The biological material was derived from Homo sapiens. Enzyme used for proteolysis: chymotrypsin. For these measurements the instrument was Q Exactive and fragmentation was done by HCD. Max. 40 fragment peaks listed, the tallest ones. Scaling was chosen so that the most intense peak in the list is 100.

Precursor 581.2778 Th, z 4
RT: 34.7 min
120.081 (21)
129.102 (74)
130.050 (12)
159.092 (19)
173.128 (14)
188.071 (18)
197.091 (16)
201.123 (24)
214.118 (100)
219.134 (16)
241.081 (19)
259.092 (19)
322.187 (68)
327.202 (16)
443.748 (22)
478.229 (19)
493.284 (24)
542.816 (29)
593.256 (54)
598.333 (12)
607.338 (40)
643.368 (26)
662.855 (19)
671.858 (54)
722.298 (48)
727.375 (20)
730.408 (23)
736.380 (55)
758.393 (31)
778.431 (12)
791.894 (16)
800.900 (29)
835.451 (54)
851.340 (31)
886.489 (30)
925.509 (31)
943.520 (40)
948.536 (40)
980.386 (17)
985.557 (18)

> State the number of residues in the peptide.
A total of 19 residues.

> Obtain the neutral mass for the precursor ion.
The m/z less the proton mass (1.00728), all multiplied by 4, is 2321.082 Da.

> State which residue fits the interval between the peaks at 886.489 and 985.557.
The residue matching the gap of 99.068 is valine (V), residue mass 99.068.

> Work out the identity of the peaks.
643.37  y5
322.19  y5 2+
758.39  y6
886.49  y7
443.75  y7 2+
985.56  y8
493.28  y8 2+
542.82  y9 2+
607.34  y10 2+
671.86  y11 2+
736.38  y12 2+
800.90  y13 2+
478.23  b4
593.26  b5
722.30  b6
851.34  b7
980.39  b8
598.33  y10-H2O 2+
662.86  y11-H2O 2+
727.38  y12-H2O 2+
791.89  y13-H2O 2+
241.08  int. EE-H2O
259.09  int. EE
120.08  imm F
159.09  imm W

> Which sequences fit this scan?
1. KFSDDEEEEEVVKDGRPKW (prob. 99%)